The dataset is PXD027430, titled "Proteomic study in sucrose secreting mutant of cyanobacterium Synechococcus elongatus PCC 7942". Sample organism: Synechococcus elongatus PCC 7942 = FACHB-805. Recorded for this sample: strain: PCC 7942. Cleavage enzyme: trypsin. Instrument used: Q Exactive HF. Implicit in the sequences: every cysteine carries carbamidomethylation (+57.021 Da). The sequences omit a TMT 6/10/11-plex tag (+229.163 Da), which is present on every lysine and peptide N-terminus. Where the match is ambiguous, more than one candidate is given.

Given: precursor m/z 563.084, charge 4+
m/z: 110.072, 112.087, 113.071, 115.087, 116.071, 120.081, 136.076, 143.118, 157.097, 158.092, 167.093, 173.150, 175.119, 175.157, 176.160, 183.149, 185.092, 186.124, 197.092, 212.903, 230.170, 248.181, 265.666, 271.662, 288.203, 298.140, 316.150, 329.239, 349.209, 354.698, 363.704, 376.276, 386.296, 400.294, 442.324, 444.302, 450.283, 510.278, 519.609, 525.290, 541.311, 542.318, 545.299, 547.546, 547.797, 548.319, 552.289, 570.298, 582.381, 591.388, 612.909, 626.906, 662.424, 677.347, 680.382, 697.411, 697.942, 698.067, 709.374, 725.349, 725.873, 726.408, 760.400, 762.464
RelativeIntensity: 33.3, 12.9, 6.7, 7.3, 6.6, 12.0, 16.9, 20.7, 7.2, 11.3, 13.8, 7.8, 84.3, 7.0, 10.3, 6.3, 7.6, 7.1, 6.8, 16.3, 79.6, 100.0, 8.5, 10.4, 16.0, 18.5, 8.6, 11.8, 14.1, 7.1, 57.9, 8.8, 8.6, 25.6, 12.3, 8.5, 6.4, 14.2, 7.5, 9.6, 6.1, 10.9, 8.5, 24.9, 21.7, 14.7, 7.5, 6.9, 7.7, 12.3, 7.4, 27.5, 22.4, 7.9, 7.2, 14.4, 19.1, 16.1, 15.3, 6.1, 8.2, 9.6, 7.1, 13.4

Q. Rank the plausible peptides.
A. VIKPPTSAAAEPSPNRR (99%)

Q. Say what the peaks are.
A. y1 at 175.12; y4 at 542.32; y4^2 at 271.66; y6 at 726.41; y6^2 at 363.70; y13^2 at 677.35; y14^2 at 725.87; b1 at 329.24; b2 at 442.32; b3^2 at 400.29; b7^2 at 591.39; b8^2 at 626.91; b9^2 at 662.42; b10^2 at 697.94; b11^2 at 762.46; y1-17 at 158.09; y4-17 at 525.29; y6-17 at 709.37; y6-18^2 at 354.70; b7-18^2 at 582.38; internal AEP at 298.14; internal PSPNR at 552.29; imm(R-17) at 112.09; whole tag at 230.17

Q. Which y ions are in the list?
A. y1, y4, y6, y13 and y14.

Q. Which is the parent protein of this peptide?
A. Uncharacterized protein (Synpcc7942_1909, Q31LY0), residues 159 to 175.

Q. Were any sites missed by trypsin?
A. 1 missed, following R16.